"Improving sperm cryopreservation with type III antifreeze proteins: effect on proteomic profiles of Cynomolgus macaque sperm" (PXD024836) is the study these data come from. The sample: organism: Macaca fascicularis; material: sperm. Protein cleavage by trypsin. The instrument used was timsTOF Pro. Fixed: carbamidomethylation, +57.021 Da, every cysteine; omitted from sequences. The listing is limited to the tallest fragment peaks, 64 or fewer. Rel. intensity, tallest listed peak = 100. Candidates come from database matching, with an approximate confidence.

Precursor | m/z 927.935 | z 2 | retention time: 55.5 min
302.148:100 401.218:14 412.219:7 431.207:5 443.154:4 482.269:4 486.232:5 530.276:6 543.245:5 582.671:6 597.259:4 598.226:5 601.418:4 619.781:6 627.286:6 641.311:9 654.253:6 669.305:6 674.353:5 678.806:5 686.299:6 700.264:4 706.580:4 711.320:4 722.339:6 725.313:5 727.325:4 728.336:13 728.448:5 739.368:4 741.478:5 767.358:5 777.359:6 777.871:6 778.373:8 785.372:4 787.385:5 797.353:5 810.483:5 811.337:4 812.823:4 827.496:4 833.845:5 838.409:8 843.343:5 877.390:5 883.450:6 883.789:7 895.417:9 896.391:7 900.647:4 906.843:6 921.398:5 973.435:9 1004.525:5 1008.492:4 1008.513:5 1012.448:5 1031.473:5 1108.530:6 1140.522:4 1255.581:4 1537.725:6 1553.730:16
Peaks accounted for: 302.148 = y2, 401.218 = y3, 787.385 = b8, 973.435 = b10, 1255.581 = b13, 1553.730 = b16, 641.311 = b6-H2O, 1012.448 = b11-H2O
Sequence: VETDTIGAGEGPQQAVPW [probable, 85%]
Theoretical neutral mass: 1853.8796 Da
Matched intensity: 35%
Precursor neutral mass: 1853.855 Da
Termini: one end was not made by the enzyme